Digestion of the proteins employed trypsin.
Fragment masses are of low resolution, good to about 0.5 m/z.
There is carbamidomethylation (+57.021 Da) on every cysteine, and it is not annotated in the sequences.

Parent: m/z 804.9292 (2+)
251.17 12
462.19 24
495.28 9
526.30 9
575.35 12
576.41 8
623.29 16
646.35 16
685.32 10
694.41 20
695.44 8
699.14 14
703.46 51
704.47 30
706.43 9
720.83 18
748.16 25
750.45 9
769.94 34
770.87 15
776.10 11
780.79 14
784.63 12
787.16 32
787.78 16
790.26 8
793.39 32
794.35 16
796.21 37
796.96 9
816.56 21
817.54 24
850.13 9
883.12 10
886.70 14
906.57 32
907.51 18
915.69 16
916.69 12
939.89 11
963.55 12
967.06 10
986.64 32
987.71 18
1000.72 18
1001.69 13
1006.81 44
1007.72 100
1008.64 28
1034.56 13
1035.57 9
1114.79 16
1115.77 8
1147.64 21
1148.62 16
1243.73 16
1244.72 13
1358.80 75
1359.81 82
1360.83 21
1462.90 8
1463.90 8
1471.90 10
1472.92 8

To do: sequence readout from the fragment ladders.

The precursor, m/z 804.9292 with charge state 2+, has neutral mass 1607.844 Da.

With water plus a proton (19.018) as the starting point, the y ladder from the C-terminus reads:
y ion 462.19: +443.17 = residues left unassigned
y ion 575.35: +113.16 = L/I
y ion 646.35: +71.00 = A
y ion 703.46: +57.11 = G
y ion 816.56: +113.10 = L/I
y ion 915.69: +99.13 = V
y ion 986.64: +70.95 = A
y ion 1114.79: +128.15 = K/Q
y ion 1243.73: +128.94 = E
y ion 1358.80: +115.07 = D
y ion 1471.90: +113.10 = L/I
Subtract the last y ion from the whole peptide (MH+): 136.95 = H

Reading from the N-terminal end, the b series starts at a proton (1.007):
b2 251.17: +250.16 = possibly H + L/I, or S + Y
b4 495.28: +244.11 = possibly D + E, or F + P, or L/I + M, or M(+15.99) + P
b5 623.29: +128.01 = K/Q
b6 694.41: +71.12 = A
b7 793.39: +98.98 = V
b8 906.57: +113.18 = L/I
b9 963.55: +56.98 = G
b10 1034.56: +71.01 = A
b11 1147.64: +113.08 = L/I
b ion 1462.90: +315.26 = possibly E + W
Interval from the last b ion to the full peptide (MH+ less H2O): 127.94 = K/Q

Sequence with mass gaps: HLDE(K/Q)AVLGAL{315.26}(K/Q). Each L may be isoleucine.

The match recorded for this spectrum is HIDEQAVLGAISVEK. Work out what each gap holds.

The gap of 315.26 is SVE, calculated 315.143.
Total: 1607.852 Da calculated, 1607.844 Da from the precursor.

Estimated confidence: 0.99
Ions assigned: b2 at 251.17, y4 at 462.19, b4 at 495.28, y5 at 575.35, b5 at 623.29, y6 at 646.35, b6 at 694.41, b6 isotope at 695.44, y7 at 703.46, y7 isotope at 704.47, b7 at 793.39, b7 isotope at 794.35, p-H2O(2+) at 796.21, y8 at 816.56, b8 at 906.57, b8 isotope at 907.51, y9 at 915.69, y9 isotope at 916.69, b9 at 963.55, y10 at 986.64, y10 isotope at 987.71, b10 at 1034.56, b10 isotope at 1035.57, y11 at 1114.79, y11 isotope at 1115.77, b11 at 1147.64, b11 isotope at 1148.62, y12 at 1243.73, y12 isotope at 1244.72, y13 at 1358.80, b14 at 1462.90, b14 isotope at 1463.90, y14 at 1471.90, y14 isotope at 1472.92